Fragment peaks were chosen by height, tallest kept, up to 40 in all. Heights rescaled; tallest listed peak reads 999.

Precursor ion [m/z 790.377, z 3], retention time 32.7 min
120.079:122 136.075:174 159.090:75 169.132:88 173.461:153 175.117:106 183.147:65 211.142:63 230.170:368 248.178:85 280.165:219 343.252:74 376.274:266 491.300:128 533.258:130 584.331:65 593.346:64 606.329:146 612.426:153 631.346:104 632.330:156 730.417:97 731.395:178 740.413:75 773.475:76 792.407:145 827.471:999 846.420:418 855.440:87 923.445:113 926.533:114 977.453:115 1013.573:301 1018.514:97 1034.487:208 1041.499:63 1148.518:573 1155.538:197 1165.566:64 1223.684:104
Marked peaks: 376.274 is y1+, 491.300 is y2+, 606.329 is y3+, 792.407 is y4+, 923.445 is y5+, 343.252 is b1+, 593.346 is b3+, 740.413 is b4+, 855.440 is b5+, 1041.499 is b7+, 1155.538 is b8+, 120.079 is immonium F, 136.075 is immonium Y, 159.090 is immonium W, 230.170 is tag ion
Peptide call: [TMT6plex]-IYSFN[Deamidated]EGNYQMWDDK[TMT6plex]
Reliability: 0.98
PTMs: a TMT 6/10/11-plex tag on the N-terminus, deamidation on N5 and a TMT 6/10/11-plex tag on K15 | Share of listed intensity explained: 31% | Bond coverage: 11 of 14 | Residues whose order the peaks leave open: Y2-S3, E6-G7, Y9-Q10

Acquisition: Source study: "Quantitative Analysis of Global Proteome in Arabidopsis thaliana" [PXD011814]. Sampled organism(s): Arabidopsis thaliana. The sample: material: seedling. Digestion was done with trypsin. MS/MS on Q Exactive, fragmentation by HCD.